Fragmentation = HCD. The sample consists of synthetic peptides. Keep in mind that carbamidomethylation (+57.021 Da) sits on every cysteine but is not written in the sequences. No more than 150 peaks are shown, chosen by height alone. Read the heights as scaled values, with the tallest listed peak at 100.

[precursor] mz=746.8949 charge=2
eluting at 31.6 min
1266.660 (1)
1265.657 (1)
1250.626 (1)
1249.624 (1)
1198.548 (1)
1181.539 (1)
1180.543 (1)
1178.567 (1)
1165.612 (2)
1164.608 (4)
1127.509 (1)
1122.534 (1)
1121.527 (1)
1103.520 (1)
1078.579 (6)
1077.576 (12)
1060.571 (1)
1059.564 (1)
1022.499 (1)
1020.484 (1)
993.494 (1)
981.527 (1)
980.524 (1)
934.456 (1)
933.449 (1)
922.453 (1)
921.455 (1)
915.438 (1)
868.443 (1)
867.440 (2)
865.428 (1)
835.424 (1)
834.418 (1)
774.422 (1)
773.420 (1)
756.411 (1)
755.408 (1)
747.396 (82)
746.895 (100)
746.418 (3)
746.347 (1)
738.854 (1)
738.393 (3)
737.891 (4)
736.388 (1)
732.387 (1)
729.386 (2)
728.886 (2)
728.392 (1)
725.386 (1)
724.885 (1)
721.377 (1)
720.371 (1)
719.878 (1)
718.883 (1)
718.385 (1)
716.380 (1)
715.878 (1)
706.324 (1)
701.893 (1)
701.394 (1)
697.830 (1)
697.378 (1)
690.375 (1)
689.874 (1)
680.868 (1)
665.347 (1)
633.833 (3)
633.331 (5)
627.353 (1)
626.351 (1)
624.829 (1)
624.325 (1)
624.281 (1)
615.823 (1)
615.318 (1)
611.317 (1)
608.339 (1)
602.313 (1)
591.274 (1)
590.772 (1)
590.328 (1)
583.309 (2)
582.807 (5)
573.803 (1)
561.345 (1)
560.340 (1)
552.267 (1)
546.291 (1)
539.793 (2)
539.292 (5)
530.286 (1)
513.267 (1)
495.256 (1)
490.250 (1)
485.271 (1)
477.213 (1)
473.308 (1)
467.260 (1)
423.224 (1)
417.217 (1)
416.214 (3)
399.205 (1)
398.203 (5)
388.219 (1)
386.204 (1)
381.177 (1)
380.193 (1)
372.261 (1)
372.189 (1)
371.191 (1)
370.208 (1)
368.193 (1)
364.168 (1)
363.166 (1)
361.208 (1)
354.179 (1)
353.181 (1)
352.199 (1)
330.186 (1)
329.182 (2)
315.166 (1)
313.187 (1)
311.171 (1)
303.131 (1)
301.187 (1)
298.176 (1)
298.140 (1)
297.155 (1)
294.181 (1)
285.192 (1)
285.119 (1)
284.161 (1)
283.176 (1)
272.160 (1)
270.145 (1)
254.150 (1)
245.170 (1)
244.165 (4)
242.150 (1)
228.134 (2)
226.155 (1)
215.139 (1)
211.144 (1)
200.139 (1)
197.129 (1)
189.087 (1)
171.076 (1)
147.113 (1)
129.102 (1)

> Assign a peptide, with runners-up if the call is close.
GGLTSPIFCSTKPK, probability 99%

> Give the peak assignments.
147.113 [y1]; 244.165 [y2]; 372.261 [y3]; 473.308 [y4]; 560.340 [y5]; 720.371 [y6]; 867.440 [y7]; 980.524 [y8]; 1077.576 [y9]; 539.292 [y9 2+]; 1164.608 [y10]; 582.807 [y10 2+]; 1265.657 [y11]; 633.331 [y11 2+]; 689.874 [y12 2+]; 718.385 [y13 2+]; 228.134 [b3]; 329.182 [b4]; 416.214 [b5]; 513.267 [b6]; 626.351 [b7]; 773.420 [b8]; 933.449 [b9]; 1020.484 [b10]; 1121.527 [b11]; 1249.624 [b12]; 129.102 [y1-H2O]; 226.155 [y2-H2O]; 1059.564 [y9-H2O]; 530.286 [y9-H2O 2+]; 573.803 [y10-H2O 2+]; 624.325 [y11-H2O 2+]; 680.868 [y12-H2O 2+]; 311.171 [b4-H2O]; 398.203 [b5-H2O]; 495.256 [b6-H2O]; 608.339 [b7-H2O]; 755.408 [b8-H2O]; 915.438 [b9-H2O]; 1103.520 [b11-H2O]; 200.139 [a3]; 301.187 [a4]; 388.219 [a5]; 485.271 [a6]; 737.891 [precursor-H2O 2+]; 746.895 [precursor 2+]; 171.076 [int(TS-H2O)]; 189.087 [int(TS)]; 197.129 [int(LT-H2O)]; 211.144 [int(PI)]; 215.139 [int(LT)]; 254.150 [int(GLT-H2O)]; 272.160 [int(GLT)]; 298.176 [int(SPI)]; 477.213 [int(CSTK)]; 706.324 [int(PIFCST)]; 245.170 [y2 M+1]; 330.186 [b4 M+1]; 399.205 [b5-H2O M+1]; 417.217 [b5 M+1]; 539.793 [y9 2+ M+1]; 561.345 [y5 M+1]; 583.309 [y10 2+ M+1]; 624.829 [y11-H2O 2+ M+1]; 627.353 [b7 M+1]; 633.833 [y11 2+ M+1]; 690.375 [y12 2+ M+1]; 718.883 [y13 2+ M+1]; 721.377 [y6 M+1]; 738.393 [precursor-H2O 2+ M+1]; 747.396 [precursor 2+ M+1]; 756.411 [b8-H2O M+1]; 774.422 [b8 M+1]; 868.443 [y7 M+1]; 934.456 [b9 M+1]; 981.527 [y8 M+1]; 1060.571 [y9-H2O M+1]; 1078.579 [y9 M+1]; 1122.534 [b11 M+1]; 1165.612 [y10 M+1]; 1250.626 [b12 M+1]; 1266.660 [y11 M+1]